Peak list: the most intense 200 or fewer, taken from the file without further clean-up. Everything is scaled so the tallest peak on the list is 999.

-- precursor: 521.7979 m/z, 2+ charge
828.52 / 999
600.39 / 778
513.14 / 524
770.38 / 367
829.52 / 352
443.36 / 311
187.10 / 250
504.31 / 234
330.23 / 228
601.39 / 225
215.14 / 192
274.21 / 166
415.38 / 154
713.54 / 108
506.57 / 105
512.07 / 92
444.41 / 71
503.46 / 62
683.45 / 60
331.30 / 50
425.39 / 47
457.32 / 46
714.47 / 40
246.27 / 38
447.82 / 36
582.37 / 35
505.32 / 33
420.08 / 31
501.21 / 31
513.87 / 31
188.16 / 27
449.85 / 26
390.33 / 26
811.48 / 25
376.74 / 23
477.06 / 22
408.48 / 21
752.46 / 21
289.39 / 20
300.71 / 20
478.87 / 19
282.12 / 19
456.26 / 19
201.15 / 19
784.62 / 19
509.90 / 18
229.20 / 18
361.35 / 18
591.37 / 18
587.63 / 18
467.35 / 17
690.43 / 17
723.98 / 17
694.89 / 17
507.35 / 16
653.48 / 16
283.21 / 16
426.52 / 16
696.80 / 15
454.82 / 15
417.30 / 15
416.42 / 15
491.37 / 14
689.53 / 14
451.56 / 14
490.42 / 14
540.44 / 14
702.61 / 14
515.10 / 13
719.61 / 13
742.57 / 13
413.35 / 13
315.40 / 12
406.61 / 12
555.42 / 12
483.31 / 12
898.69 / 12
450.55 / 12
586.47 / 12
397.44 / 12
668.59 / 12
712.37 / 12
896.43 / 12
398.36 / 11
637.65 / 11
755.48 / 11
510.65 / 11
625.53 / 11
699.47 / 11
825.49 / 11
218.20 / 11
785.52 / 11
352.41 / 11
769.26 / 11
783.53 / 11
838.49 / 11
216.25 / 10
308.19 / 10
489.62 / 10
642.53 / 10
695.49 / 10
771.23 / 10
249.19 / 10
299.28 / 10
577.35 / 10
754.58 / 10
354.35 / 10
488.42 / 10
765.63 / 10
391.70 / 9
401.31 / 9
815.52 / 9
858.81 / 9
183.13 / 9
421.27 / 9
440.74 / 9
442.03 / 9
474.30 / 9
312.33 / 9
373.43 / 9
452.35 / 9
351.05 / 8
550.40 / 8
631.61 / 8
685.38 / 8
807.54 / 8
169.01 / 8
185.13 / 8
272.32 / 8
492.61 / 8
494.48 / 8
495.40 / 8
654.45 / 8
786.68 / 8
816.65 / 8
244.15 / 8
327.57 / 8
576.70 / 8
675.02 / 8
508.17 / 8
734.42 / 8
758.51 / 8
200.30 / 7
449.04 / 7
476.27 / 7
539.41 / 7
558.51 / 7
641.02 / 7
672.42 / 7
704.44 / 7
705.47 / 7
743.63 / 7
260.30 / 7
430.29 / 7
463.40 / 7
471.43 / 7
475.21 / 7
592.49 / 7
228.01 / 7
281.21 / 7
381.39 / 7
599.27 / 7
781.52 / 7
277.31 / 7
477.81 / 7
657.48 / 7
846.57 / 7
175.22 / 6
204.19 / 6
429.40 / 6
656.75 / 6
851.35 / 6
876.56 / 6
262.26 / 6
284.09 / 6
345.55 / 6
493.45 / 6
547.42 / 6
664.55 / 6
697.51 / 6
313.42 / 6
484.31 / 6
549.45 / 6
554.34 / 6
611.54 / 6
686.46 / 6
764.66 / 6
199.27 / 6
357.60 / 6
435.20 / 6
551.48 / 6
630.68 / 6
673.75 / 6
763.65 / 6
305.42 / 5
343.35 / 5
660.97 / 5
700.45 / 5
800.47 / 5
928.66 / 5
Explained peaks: y3 +TNR = 390.33, y4 +L = 503.46, y5 +P = 600.39, y5++ = 300.71, y6 +L = 713.54, y7 +D = 828.52, b2 +TI = 215.14, b3 +D = 330.23, b4 +L = 443.36, y5-H2O = 582.37, y7-NH3 = 811.48, b4-H2O = 425.39, a2 = 187.10, prec-H2O++ = 513.14, b4-H2O iso1 = 426.52, b4 iso1 = 444.41, y5 iso1 = 601.39, y6 iso1 = 714.47, y7 iso1 = 829.52
Call: TIDLPLTNR (99%)
PTMs: none
Chemical formula: C45H79N13O15
Mass error: -0.6 ppm
Share of listed intensity explained: 57%
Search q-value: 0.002
Residues the ladder does not order: T1-I2, T7-R9

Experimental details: Organisms in this study: Bathymodiolus thermophilus and Bathymodiolus azoricus. The sample: material: gill tissue. Enzyme used for proteolysis: trypsin. Low-resolution MS/MS; allow 0.5 m/z on fragment masses.